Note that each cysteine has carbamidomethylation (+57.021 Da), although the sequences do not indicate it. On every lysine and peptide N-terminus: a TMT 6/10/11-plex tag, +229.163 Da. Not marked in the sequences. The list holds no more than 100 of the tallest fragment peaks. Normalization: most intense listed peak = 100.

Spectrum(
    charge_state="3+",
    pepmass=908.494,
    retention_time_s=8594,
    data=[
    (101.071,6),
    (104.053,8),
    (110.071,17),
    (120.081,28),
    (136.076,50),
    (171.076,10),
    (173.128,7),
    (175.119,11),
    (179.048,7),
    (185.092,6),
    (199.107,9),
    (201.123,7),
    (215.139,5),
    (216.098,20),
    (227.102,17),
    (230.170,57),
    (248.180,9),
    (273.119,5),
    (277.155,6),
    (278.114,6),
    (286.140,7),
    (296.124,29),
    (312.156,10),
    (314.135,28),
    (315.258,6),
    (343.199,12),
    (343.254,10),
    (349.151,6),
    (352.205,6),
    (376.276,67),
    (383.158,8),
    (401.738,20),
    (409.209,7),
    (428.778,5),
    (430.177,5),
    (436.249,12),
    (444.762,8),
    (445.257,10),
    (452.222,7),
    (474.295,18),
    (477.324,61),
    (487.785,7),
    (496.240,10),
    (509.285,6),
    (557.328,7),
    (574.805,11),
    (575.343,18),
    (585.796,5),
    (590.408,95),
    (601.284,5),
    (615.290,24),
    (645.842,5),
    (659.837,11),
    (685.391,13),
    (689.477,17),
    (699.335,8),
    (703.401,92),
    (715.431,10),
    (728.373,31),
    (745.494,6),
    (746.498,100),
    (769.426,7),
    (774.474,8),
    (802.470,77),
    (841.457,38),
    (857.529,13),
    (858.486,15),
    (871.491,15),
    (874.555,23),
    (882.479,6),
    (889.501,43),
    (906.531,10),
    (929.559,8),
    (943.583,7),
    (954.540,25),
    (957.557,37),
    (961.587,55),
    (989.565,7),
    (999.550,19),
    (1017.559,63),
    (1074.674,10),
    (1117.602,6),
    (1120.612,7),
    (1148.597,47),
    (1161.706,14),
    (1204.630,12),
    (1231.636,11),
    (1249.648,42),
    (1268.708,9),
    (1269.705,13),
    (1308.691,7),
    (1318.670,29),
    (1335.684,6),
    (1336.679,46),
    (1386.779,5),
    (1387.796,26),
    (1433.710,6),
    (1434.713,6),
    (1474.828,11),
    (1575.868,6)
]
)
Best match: IMTQVSQMTSPESLSQGVLTK
Confidence: near certain
Modified residues: only the fixed ones | Chemical formula: C111[13C]8H205N27[15N]2O38S2 | Calculated monoisotopic mass: 2722.4651 Da | Intensity explained: 68% | Bonds covered: 19 of 20 | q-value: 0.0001 | Organism: Felis catus | Precursor neutral mass: 2722.460 Da
Identified fragments: 376.276 [y1 +K], 477.324 [y2 +T], 590.408 [y3 +L], 689.477 [y4 +V], 746.498 [y5 +G], 874.555 [y6 +Q], 961.587 [y7 +S], 1074.674 [y8 +L], 1161.706 [y9 +S], 1387.796 [y11 +PE], 1474.828 [y12 +S], 1575.868 [y13 +T], 343.254 [b1 +I], 474.295 [b2 +M], 575.343 [b3 +T], 703.401 [b4 +Q], 802.470 [b5 +V], 889.501 [b6 +S], 1017.559 [b7 +Q], 1148.597 [b8 +M], 1249.648 [b9 +T], 1336.679 [b10 +S], 857.529 [y6-NH3], 428.778 [y6-H2O 2+], 943.583 [y7-H2O], 557.328 [b3-H2O], 685.391 [b4-H2O], 871.491 [b6-H2O], 999.550 [b7-H2O], 1231.636 [b9-H2O], 1318.670 [b10-H2O], 315.258 [a1], 774.474 [a5], 989.565 [a7], 1120.612 [a8], 1308.691 [a10], 173.128 [int SL-CO], 185.092 [int SP], 199.107 [int PE-CO], 201.123 [int SL], 215.139 [int LT], 216.098 [int SQ], 227.102 [int PE], 273.119 [int SQG], 286.140 [int TSP], 296.124 [int SPE-H2O], 314.135 [int SPE], 101.071 [Q immonium], 104.053 [M immonium], 230.170 [intact tag]

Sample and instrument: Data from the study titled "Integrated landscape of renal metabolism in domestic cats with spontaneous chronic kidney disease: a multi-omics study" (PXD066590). The sample material stems from Felis catus. Conditions of this sample: material: kidney medulla. Proteolysis: trypsin. Instrument for these spectra: Orbitrap Fusion Lumos.